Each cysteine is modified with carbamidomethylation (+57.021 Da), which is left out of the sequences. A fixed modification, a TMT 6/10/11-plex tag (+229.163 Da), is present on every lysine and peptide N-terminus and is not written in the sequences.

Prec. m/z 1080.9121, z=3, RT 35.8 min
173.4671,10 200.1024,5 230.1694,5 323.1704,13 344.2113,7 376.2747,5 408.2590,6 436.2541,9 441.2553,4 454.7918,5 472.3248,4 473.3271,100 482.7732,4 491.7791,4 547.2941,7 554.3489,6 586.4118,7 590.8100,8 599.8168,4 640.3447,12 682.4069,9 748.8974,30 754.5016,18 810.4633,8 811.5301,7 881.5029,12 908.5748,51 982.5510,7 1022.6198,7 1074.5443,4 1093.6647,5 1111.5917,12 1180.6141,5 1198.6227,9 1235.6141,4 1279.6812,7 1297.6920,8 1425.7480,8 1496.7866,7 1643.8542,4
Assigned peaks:
- y1, 376.27
- y2, 473.33
- y3, 586.41
- y5, 754.50
- y7, 908.57
- y7(2+), 454.79
- y8, 1022.62
- y21(2+), 1180.61
- b1, 344.21
- b3, 554.35
- b4, 682.41
- b5, 810.46
- b6, 881.50
- b7, 982.55
- b8, 1111.59
- b9, 1198.62
- b10, 1297.69
- b11, 1425.75
- b12, 1496.79
- b13, 1643.85
- b10-H2O, 1279.68
- int QA, 200.10
- int PGPA, 323.17
- int PGPAI, 436.25
- intact tag, 230.17
Likeliest peptide: NPLQQATESVQAFFSAQAANPGPAIPK, 0.99
PTMs: only the fixed ones
Molecular formula: C140[13C]8H232N36[15N]2O43
Calculated mass: 3239.7345 Da
Mass error: -6.2 ppm
Matched intensity: 75%
Bond coverage: 18 of 26
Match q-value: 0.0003
Taxon: Chaetomium thermophilum
Measured neutral mass: 3239.714 Da
Residues whose order the peaks leave open: P2-L3, F14-A19, P21-G22, P23-A24

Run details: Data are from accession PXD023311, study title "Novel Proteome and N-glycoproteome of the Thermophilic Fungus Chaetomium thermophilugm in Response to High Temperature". Sample organism: Thermochaetoides thermophila. Experimental condition: strain: CGMCC 3.17990; material: mycelium; medium: CCM medium; time: 3 days growth; temperature: 30, 50 and 55 °C mixed in one TMT set; fraction: 12. Protease: trypsin. Fragmentation by HCD; spectra measured on Q Exactive Plus.